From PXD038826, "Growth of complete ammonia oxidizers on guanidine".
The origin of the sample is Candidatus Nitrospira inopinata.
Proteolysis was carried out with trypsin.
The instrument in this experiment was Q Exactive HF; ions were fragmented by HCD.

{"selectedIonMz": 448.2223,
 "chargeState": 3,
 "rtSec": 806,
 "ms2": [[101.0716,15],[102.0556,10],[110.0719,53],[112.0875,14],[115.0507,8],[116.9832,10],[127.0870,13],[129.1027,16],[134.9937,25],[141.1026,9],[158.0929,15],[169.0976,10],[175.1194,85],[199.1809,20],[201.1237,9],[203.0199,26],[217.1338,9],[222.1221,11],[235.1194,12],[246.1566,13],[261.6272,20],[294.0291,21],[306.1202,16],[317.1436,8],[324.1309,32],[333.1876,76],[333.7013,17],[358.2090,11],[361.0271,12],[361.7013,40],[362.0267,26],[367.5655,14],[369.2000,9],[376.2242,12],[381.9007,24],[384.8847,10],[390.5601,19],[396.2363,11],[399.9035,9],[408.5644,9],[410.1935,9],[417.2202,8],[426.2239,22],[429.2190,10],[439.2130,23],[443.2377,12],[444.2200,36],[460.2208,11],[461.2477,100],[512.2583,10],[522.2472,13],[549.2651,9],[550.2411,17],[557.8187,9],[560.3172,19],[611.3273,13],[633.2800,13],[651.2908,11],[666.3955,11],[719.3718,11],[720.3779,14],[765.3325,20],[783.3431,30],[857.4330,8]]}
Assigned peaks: 461.2477 -> y4, 175.1194 -> y1, 333.1876 -> y3, 110.0719 -> Imm-H, 444.2200 -> y4-NH3, 324.1309 -> b3, 783.3431 -> b7, 439.2130 -> internal GHPF, 765.3325 -> b7-H2O, 560.3172 -> y5, 550.2411 -> b5-H2O, 306.1202 -> b3-H2O, 158.0929 -> y1-NH3, 101.0716 -> Imm-Q, 112.0875 -> Imm-R-NH3, 246.1566 -> y2, 235.1194 -> internal HP, 443.2377 -> y4-H2O, 651.2908 -> b6-H2O, 460.2208 -> internal PFTN, 222.1221 -> y4-H2O²⁺, 102.0556 -> a1
Possible peptides:
#1 EGHPFTNVQSAR 0.99
PTMs: none | Chemical formula: C57H87N19O19 | Monoisotopic mass: 1341.6426 Da | Error: +1.9 ppm | Source protein: Lcl C-terminal domain-containing protein (NITINOP_0132, A0A0S4KRZ4) | Position in protein: 126-137 | Organism: Candidatus Nitrospira | Observed mass: 1341.645 Da